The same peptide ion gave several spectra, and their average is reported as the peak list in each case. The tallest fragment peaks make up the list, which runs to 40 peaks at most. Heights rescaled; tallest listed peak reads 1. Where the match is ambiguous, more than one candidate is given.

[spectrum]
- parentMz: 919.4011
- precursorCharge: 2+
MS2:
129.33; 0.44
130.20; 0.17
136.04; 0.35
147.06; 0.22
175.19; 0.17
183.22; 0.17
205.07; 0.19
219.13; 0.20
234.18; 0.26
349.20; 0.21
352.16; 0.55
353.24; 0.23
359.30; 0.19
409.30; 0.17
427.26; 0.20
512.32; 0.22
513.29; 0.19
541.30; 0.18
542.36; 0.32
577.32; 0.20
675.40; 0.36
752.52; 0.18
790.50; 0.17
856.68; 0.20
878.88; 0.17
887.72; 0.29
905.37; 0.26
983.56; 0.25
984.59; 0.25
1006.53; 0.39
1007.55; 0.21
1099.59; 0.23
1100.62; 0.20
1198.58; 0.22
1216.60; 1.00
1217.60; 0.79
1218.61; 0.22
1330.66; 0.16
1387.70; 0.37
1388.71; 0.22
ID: GFM[+15.9949]VGNPLTDDYYDSK
Est. probability: 0.99
Molecular formula: C81H116N18O29S
Theoretical neutral mass: 1836.7876 Da
Matched intensity: 56%
Cleavages seen: 13 of 15
Residues whose order the peaks leave open: G1-F2, P7-L8
Matched peaks: 147.06 (y(1)) | 234.18 (y(2)) | 349.20 (y(3)) | 512.32 (y(4)) | 675.40 (y(5)) | 790.50 (y(6)) | 905.37 (y(7)) | 1006.53 (y(8)) | 1216.60 (y(10)) | 1330.66 (y(11)) | 1387.70 (y(12)) | 205.07 (b(2)) | 352.16 (b(3)) | 1198.58 (y(10)-H2O) | 136.04 (Imm-Y) | 1007.55 (y(8) M+1) | 1217.60 (y(10) M+1) | 1388.71 (y(12) M+1)

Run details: The sample material stems from Zea mays. MS/MS fragmentation: HCD. The fragment scans are low resolution (about ±0.5 m/z).